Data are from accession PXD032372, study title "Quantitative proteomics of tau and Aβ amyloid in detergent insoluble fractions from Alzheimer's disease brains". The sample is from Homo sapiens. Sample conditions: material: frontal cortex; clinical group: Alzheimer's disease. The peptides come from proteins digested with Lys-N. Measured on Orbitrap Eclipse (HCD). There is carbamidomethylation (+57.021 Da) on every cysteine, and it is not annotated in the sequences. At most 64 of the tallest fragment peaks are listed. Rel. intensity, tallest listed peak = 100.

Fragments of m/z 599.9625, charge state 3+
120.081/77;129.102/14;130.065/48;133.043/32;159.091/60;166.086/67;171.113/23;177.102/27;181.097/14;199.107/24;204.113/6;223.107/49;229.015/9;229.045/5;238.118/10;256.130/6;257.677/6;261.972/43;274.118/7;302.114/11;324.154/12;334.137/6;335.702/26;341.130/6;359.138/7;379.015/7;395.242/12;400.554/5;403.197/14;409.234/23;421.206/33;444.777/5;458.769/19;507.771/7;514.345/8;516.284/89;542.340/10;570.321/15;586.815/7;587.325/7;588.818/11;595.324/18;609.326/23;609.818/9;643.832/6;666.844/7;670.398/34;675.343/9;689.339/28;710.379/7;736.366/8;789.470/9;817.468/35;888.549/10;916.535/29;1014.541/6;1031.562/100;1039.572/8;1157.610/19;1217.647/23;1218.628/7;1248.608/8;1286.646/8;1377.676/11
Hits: unknown
Neutral mass: 1796.866 Da